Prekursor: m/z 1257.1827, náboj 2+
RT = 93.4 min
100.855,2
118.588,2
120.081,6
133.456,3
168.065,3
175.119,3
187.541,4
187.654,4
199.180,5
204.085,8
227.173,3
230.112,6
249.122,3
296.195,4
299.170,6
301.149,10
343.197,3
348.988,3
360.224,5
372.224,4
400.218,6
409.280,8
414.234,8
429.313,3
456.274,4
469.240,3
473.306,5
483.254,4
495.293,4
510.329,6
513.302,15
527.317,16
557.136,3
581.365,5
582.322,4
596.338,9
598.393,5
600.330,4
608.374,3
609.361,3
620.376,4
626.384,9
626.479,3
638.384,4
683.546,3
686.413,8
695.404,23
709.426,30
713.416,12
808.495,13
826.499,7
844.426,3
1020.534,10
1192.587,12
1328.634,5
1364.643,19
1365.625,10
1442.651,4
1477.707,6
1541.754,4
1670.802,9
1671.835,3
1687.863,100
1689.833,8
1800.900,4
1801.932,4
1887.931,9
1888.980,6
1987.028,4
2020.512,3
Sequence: LITQAVSIPIIGDGDNGYGGVLNVK (prob. 99%)
Modified residues: none
Chemical formula: C112H185N29O36
Theoretical neutral mass: 2512.3537 Da
Bonds covered: 13 of 24
Precursor neutral mass: 2512.351 Da
Order not shown by the fragments: T3-Q4, P9-I10, G12-D13, G14-D15, N16-Y18, G19-V21, N23-K25
Annotated peaks:
y_3 360.224
y_4 473.306
y_7 686.413
y_10 1020.534
y_12 1192.587
y_14 1364.643
y_15 1477.707
y_17 1687.863
y_17^2 844.426
y_20 1987.028
b_2 227.173
b_4 456.274
b_5 527.317
b_6 626.384
b_7 713.416
b_8 826.499
y_3-NH3 343.197
y_17-NH3 1670.802
b_6-H2O 608.374
b_6-NH3 609.361
b_7-H2O 695.404
b_8-H2O 808.495
a_2 199.180
internal TQ 230.112
internal QAV 299.170
internal TQA 301.149
internal TQAV 400.218
internal ITQA 414.234

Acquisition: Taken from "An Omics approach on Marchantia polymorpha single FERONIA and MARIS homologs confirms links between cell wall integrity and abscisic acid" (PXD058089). Species of origin: Marchantia polymorpha. The sample: run type: fraction series; material: thallus with rhizoids; pooled conditions: Tak-1, Tak-2, Mpfer-1, Mpmri-1; extract: strong cation exchange fractionation; fraction: SCX fraction 5. The digest was prepared with trypsin. Instrument and fragmentation method: Q Exactive Plus, HCD.